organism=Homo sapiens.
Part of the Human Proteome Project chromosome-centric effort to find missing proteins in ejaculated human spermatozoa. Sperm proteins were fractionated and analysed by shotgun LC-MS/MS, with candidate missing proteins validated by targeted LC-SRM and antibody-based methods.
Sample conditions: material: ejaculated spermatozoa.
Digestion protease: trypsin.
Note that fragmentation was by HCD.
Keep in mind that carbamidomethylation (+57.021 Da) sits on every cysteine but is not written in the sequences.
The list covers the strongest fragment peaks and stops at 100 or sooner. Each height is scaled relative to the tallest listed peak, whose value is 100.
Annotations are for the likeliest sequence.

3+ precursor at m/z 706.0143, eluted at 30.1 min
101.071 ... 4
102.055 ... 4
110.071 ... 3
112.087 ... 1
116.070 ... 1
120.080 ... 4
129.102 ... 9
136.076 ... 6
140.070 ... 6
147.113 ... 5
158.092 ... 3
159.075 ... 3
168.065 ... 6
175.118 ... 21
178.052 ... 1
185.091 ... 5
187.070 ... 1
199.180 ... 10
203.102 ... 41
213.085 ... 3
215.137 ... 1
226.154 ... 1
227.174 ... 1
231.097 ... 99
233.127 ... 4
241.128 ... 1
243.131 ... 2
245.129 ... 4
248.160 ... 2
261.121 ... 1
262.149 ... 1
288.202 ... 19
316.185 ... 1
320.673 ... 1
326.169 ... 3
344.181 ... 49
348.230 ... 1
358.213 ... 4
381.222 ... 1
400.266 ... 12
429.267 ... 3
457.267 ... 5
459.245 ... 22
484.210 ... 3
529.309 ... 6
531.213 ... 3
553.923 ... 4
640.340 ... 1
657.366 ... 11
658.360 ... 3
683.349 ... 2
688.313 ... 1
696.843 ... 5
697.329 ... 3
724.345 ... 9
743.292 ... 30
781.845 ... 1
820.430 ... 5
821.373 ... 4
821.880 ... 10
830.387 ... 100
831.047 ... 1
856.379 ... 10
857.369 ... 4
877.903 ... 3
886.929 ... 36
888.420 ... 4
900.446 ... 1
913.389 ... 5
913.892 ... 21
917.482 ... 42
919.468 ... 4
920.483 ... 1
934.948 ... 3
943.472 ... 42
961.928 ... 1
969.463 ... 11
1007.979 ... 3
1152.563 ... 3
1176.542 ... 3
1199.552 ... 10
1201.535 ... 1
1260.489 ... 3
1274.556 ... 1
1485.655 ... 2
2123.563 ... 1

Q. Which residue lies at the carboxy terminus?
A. R (arginine).

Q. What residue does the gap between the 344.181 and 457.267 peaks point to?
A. The distance between the peaks is 113.086, which fits the residue mass of leucine or isoleucine (L/I), 113.084.

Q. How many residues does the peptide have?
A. 18 residues.

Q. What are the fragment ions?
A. y_1 +R 175.118, y_3 +PK 400.266, y_4 +E 529.309, y_5 +Q 657.366, y_6 +Y 820.430, y_7 +P 917.482, y_7²⁺ 459.245, y_12²⁺ 724.345, y_14²⁺ +PD 830.387, y_15²⁺ +I 886.929, y_16²⁺ +I 943.472, b_2 +TE 231.097, b_3 +I 344.181, b_4 +I 457.267, b_11 1199.552, y_1-NH3 158.092, y_5-NH3 640.340, y_5-NH3²⁺ 320.673, y_7-NH3 900.446, y_11-NH3 1274.556, y_14-NH3²⁺ 821.880, b_2-H2O 213.085, b_3-H2O 326.169, a_2 203.102, a_3 316.185, a_4 429.267, int. II-CO 199.180, int. EI-CO 215.137, int. PK 226.154, int. II 227.174, int. PY-CO 233.127, int. EI 243.131, int. PY 261.121, int. PDRD 484.210, imm Q 101.071, imm E 102.055, imm R-NH3 112.087, imm Y 136.076

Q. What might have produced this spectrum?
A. TEIIPDRDGSDPYQEPKR
Confidence: 99%

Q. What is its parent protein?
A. Ethanolamine-phosphate cytidylyltransferase (PCYT2, Q99447), residues 310 to 327.

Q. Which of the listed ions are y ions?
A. y1, y3, y4, y5, y6, y7, y12, y14, y15 and y16.

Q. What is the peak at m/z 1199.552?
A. m/z 1199.552 is due to b_11, that is, the first 11 residues (TEIIPDRDGSD), charge 1+.